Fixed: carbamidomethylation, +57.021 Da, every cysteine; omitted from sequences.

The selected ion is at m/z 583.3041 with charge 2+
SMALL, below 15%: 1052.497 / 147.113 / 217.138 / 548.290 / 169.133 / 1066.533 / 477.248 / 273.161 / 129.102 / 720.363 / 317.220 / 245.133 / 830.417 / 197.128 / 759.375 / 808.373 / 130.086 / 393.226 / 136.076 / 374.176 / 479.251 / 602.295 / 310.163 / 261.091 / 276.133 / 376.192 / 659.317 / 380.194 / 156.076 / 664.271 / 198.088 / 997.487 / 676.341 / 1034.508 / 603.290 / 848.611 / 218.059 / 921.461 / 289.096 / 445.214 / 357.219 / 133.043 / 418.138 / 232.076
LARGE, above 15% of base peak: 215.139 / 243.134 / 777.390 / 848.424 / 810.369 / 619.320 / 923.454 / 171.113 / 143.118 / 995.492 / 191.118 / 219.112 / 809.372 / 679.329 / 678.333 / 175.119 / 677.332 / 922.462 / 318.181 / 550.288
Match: VAFAGTPEFAR [very high, 99%]
Mods: none; Monoisotopic mass: 1164.5928 Da; Precursor mass error: +0.8 ppm; Intensity explained: 36%; Protein match: Methionyl-tRNA formyltransferase (fmt, Q1LHE0); Residues: 21-31; Measured neutral mass: 1164.594 Da
Peak labels:
y1	175.119
y3	393.226
y5	619.320
y5^2+	310.163
y6	720.363
y7	777.390
y8	848.424
y9	995.492
y10	1066.533
b2	171.113
b3	318.181
y5-NH3	602.295
y7-H2O	759.375
y7-H2O^2+	380.194
y8-H2O	830.417
a2	143.118
int(FAG)	276.133
Likely interfering peptide: LEIMEACGIK, 2+, precursor 582.29. Ions: y1 147.113, b2 243.134, y3 317.220, y4 477.248, y6 677.332, y7 808.373

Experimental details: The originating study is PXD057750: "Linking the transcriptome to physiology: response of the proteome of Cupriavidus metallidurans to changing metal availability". Species of origin: Cupriavidus metallidurans CH34. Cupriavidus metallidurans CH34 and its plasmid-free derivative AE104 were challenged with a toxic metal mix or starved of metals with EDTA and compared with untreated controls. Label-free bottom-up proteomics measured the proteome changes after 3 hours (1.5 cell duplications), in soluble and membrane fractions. The sample: medium: Tris-buffered mineral salt medium with sodium gluconate. Protein cleavage by trypsin. Instrument: Orbitrap Exploris 480 (fragmentation by HCD).